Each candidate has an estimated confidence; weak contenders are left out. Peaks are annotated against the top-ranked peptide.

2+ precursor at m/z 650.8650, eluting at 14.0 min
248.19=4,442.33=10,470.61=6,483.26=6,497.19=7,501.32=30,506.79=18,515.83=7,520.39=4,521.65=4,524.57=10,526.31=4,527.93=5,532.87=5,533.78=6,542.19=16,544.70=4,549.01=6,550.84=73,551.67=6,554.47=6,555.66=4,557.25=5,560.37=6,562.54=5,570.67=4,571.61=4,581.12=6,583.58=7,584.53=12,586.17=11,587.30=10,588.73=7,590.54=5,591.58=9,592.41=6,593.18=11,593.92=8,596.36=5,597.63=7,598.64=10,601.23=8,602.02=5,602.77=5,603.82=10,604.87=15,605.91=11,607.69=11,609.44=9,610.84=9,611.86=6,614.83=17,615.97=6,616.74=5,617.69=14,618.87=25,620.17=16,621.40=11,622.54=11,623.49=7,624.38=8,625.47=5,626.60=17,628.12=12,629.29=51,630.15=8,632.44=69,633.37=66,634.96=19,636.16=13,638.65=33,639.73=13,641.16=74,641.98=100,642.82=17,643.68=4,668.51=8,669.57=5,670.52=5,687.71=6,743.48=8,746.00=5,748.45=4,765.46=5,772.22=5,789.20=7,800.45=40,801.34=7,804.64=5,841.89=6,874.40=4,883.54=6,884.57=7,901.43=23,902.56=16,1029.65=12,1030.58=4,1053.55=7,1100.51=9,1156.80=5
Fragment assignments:
| m/z | ion |
|---|---|
| 248.19 | y2 +TK |
| 501.32 | y5 +PGV |
| 629.29 | y6 +K |
| 743.48 | y7 +N |
| 800.45 | y8 +G |
| 901.43 | y9 +T |
| 1029.65 | y10 +Q |
| 1100.51 | y11 +A |
| 550.84 | y11^2 |
| 1053.55 | b11 |
| 883.54 | y9-18 |
| 884.57 | y9-17 |
| 641.98 | p-18^2 |
| 630.15 | y6 13C |
| 801.34 | y8 13C |
| 902.56 | y9 13C |
| 1030.58 | y10 13C |
Top hit: SIAQTGNKPGVTK
Conf.: very high
Modified residues: none | Formula: C55H97N17O19 | Calculated mass: 1299.7147 Da | Precursor mass error: +0.6 ppm | Residues the ladder does not order: S1-I2, P9-V11, T12-K13

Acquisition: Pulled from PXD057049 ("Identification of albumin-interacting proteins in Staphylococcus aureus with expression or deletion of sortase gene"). Sampled organism(s): Staphylococcus aureus. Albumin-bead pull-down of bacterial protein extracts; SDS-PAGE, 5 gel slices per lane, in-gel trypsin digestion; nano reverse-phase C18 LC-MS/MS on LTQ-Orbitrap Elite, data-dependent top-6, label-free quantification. Sample details: genotype: wild type; treatment: albumin bait; extract: albumin pull-down. Protease for the digest: trypsin. The mass spectrometer used was LTQ Orbitrap Elite, with CID as the fragmentation method. Fragment masses are of low resolution, good to about 0.5 m/z.